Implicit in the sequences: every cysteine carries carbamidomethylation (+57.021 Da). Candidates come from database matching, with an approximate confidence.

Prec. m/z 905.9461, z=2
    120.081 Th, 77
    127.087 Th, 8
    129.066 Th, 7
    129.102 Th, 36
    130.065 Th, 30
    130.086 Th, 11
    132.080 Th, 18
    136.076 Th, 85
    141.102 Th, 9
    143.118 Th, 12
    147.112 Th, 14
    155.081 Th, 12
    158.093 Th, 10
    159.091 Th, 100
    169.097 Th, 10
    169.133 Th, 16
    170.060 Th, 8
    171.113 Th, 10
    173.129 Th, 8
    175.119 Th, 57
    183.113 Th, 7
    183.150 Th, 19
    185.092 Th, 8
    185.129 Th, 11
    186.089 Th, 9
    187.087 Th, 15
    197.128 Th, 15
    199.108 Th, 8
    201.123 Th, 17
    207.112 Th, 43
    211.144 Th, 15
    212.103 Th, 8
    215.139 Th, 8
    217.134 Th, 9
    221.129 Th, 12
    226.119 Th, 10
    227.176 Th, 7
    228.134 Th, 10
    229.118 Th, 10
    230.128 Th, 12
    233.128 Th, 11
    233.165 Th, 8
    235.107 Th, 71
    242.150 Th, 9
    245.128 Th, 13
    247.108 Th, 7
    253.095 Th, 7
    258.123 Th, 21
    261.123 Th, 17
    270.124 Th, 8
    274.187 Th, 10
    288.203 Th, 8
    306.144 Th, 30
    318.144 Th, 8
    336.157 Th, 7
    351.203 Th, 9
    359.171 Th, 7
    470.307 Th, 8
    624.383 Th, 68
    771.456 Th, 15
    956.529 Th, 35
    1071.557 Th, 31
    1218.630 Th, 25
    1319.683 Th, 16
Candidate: YAAWTFN[Deamidated]GQFPGPVVR
Conf.: 0.99
PTMs: deamidation on N7
Formula: C87H119N21O22
Precursor error: -3.4 ppm
Bond coverage: 11 of 15
Precursor neutral mass: 1809.878 Da
Peak labels:
    120.081 Th, 77 [F immonium]
    127.087 Th, 8 [int(PG-CO)]
    129.066 Th, 7 [n/a]
    129.102 Th, 36 [n/a]
    130.065 Th, 30 [n/a]
    130.086 Th, 11 [n/a]
    132.080 Th, 18 [n/a]
    136.076 Th, 85 [Y immonium]
    141.102 Th, 9 [n/a]
    143.118 Th, 12 [n/a]
    147.112 Th, 14 [n/a]
    155.081 Th, 12 [int(PG)]
    158.093 Th, 10 [y1-NH3]
    159.091 Th, 100 [W immonium]
    169.097 Th, 10 [n/a]
    169.133 Th, 16 [int(PV-CO)]
    170.060 Th, 8 [n/a]
    171.113 Th, 10 [n/a]
    173.129 Th, 8 [n/a]
    175.119 Th, 57 [y1]
    183.113 Th, 7 [n/a]
    183.150 Th, 19 [n/a]
    185.092 Th, 8 [n/a]
    185.129 Th, 11 [n/a]
    186.089 Th, 9 [int(GQ)]
    187.087 Th, 15 [n/a]
    197.128 Th, 15 [int(PV)]
    199.108 Th, 8 [n/a]
    201.123 Th, 17 [n/a]
    207.112 Th, 43 [a2]
    211.144 Th, 15 [n/a]
    212.103 Th, 8 [n/a]
    215.139 Th, 8 [n/a]
    217.134 Th, 9 [int(FP-CO)]
    221.129 Th, 12 [n/a]
    226.119 Th, 10 [n/a]
    227.176 Th, 7 [n/a]
    228.134 Th, 10 [n/a]
    229.118 Th, 10 [n/a]
    230.128 Th, 12 [int(AW-CO)]
    233.128 Th, 11 [n/a]
    233.165 Th, 8 [n/a]
    235.107 Th, 71 [b2]
    242.150 Th, 9 [n/a]
    245.128 Th, 13 [int(FP)]
    247.108 Th, 7 [n/a]
    253.095 Th, 7 [n/a]
    258.123 Th, 21 [int(AW)]
    261.123 Th, 17 [n/a]
    270.124 Th, 8 [n/a]
    274.187 Th, 10 [y2]
    288.203 Th, 8 [n/a]
    306.144 Th, 30 [b3]
    318.144 Th, 8 [n/a]
    336.157 Th, 7 [n/a]
    351.203 Th, 9 [int(PGPV)]
    359.171 Th, 7 [int(AWT)]
    470.307 Th, 8 [y4]
    624.383 Th, 68 [y6]
    771.456 Th, 15 [y7]
    956.529 Th, 35 [y9]
    1071.557 Th, 31 [y10]
    1218.630 Th, 25 [y11]
    1319.683 Th, 16 [y12]

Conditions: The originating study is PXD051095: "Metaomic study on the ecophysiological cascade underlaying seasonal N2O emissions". Sample details: organism: wastewater treatment plant microbial community; extract: total protein, tryptic peptides. Protease for the digest: trypsin. The fragmentation method was HCD, and the measurements were made on Q Exactive Plus.